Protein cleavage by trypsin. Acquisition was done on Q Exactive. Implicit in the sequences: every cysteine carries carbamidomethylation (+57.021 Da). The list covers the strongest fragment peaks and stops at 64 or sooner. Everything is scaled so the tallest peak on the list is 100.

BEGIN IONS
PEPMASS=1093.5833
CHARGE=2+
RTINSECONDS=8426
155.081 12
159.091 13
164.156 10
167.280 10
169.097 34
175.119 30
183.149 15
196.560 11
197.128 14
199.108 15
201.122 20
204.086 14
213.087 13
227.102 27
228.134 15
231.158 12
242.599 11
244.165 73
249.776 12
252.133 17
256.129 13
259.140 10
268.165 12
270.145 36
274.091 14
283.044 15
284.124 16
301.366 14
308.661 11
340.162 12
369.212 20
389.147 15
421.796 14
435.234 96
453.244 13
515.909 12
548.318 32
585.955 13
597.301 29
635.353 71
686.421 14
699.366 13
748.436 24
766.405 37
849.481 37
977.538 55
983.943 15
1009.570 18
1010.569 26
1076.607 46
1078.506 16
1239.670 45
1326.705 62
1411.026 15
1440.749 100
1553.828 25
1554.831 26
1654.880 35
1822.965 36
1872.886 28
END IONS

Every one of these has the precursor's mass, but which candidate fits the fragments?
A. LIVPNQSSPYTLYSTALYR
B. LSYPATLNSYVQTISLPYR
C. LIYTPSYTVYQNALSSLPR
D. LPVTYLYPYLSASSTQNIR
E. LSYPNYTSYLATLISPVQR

B

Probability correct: 99%
Labelled peaks: 169.097 (internal PA); 175.119 (y1); 201.122 (b2); 228.134 (internal LN); 252.133 (internal PAT-H2O); 270.145 (internal PAT); 435.234 (y3); 548.318 (y4); 635.353 (y5); 748.436 (y6); 849.481 (y7); 977.538 (y8); 1076.607 (y9); 1239.670 (y10); 1326.705 (y11); 1440.749 (y12); 1553.828 (y13); 1554.831 (y13 M+1); 1654.880 (y14); 1822.965 (y16)